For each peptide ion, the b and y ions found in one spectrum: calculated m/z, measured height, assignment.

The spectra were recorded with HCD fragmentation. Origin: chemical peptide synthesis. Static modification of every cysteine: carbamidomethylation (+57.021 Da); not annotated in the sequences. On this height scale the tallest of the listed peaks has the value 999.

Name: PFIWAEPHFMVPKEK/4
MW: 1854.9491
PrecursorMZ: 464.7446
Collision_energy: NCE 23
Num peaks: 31
147.113 40 y1
245.128 430 b2
251.155 180 y4++
276.155 30 y2
358.213 170 b3
371.536 999 y9+++
404.250 30 y3
438.229 30 y11+++
439.744 60 y7++
489.745 70 b8++
500.255 300 y12+++
501.303 509 y4
508.273 170 y8++
537.950 539 y13+++
544.292 100 b4
556.800 899 y9++
563.279 200 b9++
570.622 30 b14+++
586.973 100 y14+++
600.372 30 y5
615.329 250 b5
621.321 90 y10++
628.800 290 b10++
656.840 519 y11++
678.334 70 b11++
731.412 30 y6
744.372 140 b6
749.879 519 y12++
806.421 20 y13++
878.480 40 y7
1112.592 10 y9

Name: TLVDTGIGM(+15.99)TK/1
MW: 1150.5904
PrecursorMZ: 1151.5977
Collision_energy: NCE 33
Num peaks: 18
147.113 150 y1
215.139 310 b2
248.160 220 y2
314.207 110 b3
395.196 290 y3
429.234 130 b4
452.217 999 y4
530.282 100 b5
565.301 240 y5
587.304 450 b6
622.323 470 y6
700.388 150 b7
723.371 599 y7
757.409 160 b8
838.398 280 y8
904.444 50 b9
937.466 120 y9
1005.492 40 b10

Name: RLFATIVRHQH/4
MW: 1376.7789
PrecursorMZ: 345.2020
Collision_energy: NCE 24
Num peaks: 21
156.077 529 y1
263.821 40 y6+++
270.192 999 b2
284.135 40 y2
289.151 30 y4++
295.176 10 b5++
297.503 60 y7+++
321.182 20 y8+++
338.686 539 y5++
395.228 629 y6++
408.244 70 b10+++
417.261 989 b3
421.194 40 y3
445.751 929 y7++
481.270 420 y8++
488.298 360 b4
554.804 10 y9++
577.295 70 y4
589.346 70 b5
676.364 140 y5
789.448 50 y6

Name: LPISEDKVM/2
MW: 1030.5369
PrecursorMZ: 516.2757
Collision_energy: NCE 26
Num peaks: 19
150.058 180 y1
211.144 220 b2
249.127 50 y2
324.228 70 b3
377.222 20 y3
392.216 20 b7++
411.207 40 y7++
411.260 10 b4
441.750 110 b8++
459.734 999 y8++
492.249 30 y4
540.303 20 b5
621.291 60 y5
655.330 30 b6
708.323 330 y6
783.425 130 b7
821.407 240 y7
882.493 110 b8
918.460 140 y8

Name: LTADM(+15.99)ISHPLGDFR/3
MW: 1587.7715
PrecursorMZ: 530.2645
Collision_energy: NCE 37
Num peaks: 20
175.119 140 y1
215.139 150 b2
322.187 999 y2
352.690 60 y6++
401.203 20 b4
421.219 60 y7++
437.214 20 y3
464.735 30 y8++
494.236 70 y4
521.277 40 y9++
548.238 10 b5
594.795 20 y10++
607.320 80 y5
652.309 30 y11++
687.827 40 y12++
704.373 729 y6
738.351 30 y13++
841.432 160 y7
928.464 240 y8
1041.548 60 y9

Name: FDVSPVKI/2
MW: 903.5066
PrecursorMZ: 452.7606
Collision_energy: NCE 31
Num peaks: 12
132.102 110 y1
228.663 30 y4++
260.197 929 y2
263.103 999 b2
359.265 70 y3
362.171 90 b3
449.203 100 b4
456.318 729 y4
543.350 649 y5
546.256 50 b5
642.419 500 y6
757.445 579 y7